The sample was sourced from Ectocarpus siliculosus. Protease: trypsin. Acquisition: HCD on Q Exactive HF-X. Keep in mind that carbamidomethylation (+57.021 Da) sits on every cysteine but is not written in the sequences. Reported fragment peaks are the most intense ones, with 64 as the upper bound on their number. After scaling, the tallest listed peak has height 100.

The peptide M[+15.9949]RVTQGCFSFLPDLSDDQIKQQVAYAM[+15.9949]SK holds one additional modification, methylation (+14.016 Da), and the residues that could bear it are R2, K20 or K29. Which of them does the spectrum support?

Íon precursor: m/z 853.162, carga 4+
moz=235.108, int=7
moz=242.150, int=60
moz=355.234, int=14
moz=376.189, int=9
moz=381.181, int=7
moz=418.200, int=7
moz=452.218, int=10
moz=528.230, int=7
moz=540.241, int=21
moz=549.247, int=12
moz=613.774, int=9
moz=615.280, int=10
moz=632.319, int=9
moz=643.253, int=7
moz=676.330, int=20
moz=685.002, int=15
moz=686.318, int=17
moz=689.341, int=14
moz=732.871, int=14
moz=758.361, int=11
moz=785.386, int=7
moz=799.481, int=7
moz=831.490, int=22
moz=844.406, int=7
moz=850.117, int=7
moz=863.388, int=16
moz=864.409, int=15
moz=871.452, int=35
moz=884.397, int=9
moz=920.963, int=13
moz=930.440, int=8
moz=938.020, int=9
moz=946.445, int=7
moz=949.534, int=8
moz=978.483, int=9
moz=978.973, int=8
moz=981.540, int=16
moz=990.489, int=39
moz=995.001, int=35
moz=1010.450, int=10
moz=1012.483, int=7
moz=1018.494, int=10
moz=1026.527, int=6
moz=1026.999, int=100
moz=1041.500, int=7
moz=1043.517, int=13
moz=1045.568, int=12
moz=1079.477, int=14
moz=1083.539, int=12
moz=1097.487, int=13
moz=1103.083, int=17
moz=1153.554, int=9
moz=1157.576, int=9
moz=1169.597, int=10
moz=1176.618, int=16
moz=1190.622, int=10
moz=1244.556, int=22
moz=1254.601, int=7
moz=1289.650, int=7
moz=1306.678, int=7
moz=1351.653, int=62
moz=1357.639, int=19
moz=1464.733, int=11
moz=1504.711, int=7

The site is R2, that is, M[+15.9949]R[+14.0157]VTQGCFSFLPDLSDDQIKQQVAYAM[+15.9949]SK. For y18^2 at 1026.999, b10 at 1244.556 and b11 at 1357.639, R2 gives a match and placement on K20 gives none. A modification at R2 accounts for y18^2 at 1026.999, b10 at 1244.556 and b11 at 1357.639, whereas one at K29 does not.

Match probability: 0.99
Fragment annotation: y3 (381.18), y4 (452.22), internal PDLSD (528.23), b9-18^2 (540.24), b9^2 (549.25), b10-18^2 (613.77), y5 (615.28), internal PDLSDD (643.25), y18^3 (685.00), y6 (686.32), y7 (785.39), b7 (863.39), y15^2 (864.41), y16^2 (920.96), y18-64^2 (995.00), b8 (1010.45), y18-17^2 (1018.49), y18^2 (1027.00), y9 (1041.50), b9-18 (1079.48), y19^2 (1083.54), b9 (1097.49), y10 (1169.60), b10 (1244.56), b11 (1357.64)